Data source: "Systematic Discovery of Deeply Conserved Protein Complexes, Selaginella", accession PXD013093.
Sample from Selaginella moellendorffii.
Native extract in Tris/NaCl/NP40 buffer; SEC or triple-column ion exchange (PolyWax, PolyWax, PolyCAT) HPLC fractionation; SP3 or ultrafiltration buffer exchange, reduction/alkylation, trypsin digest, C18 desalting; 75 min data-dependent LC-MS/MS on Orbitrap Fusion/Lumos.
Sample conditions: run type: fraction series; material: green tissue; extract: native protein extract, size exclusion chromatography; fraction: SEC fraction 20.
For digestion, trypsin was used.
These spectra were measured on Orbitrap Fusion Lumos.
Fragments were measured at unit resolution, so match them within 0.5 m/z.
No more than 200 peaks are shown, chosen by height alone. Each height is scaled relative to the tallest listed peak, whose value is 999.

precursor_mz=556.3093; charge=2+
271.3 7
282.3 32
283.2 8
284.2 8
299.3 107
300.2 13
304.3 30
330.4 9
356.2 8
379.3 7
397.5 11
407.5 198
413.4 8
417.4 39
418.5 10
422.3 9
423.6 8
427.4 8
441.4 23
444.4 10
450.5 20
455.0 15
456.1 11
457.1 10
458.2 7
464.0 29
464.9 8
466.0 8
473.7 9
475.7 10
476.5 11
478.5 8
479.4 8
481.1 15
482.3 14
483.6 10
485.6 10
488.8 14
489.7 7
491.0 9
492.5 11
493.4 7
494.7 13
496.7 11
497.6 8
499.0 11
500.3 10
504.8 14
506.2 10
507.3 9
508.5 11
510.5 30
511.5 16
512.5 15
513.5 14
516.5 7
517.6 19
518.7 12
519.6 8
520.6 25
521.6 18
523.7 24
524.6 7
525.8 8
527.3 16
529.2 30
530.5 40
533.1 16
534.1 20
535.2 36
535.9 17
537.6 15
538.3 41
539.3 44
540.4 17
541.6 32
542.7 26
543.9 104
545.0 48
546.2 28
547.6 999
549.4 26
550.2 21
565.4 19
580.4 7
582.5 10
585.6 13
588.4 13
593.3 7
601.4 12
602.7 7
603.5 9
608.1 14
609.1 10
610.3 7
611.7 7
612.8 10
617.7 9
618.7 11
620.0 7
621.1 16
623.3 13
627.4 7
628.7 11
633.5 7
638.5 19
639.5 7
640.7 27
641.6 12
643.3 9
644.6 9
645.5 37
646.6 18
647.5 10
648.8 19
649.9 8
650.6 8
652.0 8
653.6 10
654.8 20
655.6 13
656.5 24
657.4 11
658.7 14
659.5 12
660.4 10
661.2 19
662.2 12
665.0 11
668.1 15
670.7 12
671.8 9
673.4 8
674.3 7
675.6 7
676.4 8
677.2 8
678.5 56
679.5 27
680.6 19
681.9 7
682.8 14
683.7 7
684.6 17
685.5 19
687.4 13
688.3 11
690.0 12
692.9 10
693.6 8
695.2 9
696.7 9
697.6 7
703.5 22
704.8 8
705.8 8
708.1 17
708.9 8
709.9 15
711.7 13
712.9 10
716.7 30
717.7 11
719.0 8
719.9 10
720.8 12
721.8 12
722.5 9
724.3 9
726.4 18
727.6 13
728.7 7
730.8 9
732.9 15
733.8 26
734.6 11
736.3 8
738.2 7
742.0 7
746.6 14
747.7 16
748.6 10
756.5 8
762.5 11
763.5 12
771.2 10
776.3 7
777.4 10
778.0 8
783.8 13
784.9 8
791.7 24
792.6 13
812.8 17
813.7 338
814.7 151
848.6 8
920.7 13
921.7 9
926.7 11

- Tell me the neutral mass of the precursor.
  1110.604 Da [(m/z − 1.00728) × 2].

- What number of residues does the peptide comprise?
  10 residues in total.

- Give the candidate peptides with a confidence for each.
  QGLPADLLER
Est. probability: 0.99

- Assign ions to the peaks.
  b(3)-NH3 at 282.3, b(3) at 299.3, y(2) at 304.3, y(7)++ at 407.5, y(3) at 417.4, y(3) M+1 at 418.5, b(5)-NH3 at 450.5, y(8)++ at 464.0, y(4) at 530.5, precursor-H2O++ at 547.6, y(5) at 645.5, y(5) M+1 at 646.6, b(7)-NH3 at 678.5, b(7)-NH3 M+1 at 679.5, y(6) at 716.7, y(6) M+1 at 717.7, y(7) at 813.7, y(7) M+1 at 814.7

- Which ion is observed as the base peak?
  What appears at m/z 547.6 is precursor-H2O++, namely the whole peptide after loss of water.